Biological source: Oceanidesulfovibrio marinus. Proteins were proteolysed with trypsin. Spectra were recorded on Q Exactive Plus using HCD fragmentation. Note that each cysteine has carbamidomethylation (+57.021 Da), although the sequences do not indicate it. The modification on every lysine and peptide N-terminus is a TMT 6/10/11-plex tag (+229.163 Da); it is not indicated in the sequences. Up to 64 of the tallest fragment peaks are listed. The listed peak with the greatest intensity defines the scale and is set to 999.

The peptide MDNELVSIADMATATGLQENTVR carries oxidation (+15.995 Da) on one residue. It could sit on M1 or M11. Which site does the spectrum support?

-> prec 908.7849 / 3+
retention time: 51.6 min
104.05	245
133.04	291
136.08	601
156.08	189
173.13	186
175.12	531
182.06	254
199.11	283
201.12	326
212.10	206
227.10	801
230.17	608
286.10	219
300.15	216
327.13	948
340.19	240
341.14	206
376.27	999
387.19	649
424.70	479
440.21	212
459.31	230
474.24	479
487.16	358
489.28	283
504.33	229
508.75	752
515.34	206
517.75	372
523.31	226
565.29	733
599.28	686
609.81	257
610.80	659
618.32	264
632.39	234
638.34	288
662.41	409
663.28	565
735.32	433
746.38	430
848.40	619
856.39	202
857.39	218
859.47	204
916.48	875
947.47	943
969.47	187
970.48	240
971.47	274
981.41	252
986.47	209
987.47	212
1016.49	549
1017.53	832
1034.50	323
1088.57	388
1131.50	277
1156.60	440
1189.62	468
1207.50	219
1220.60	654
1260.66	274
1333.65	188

M1, not M11, is consistent with b4 at 735.32, b5 at 848.40 and b6 at 947.47. It sits on M1: M[+15.9949]DNELVSIADMATATGLQENTVR.

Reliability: 99%
Ions assigned:
b6 947.47
y8 916.48
y9 1017.53
int. SIAD 387.19
b5 848.40
whole tag 230.17
b7-18 1016.49
y1 175.12
y11 1189.62
b4 735.32
y6 746.38
y10 1088.57
b7 1034.50
y4 489.28
y12 1260.66
y5 618.32
imm M 104.05
int. IAD 300.15
y7 859.47
b10 1333.65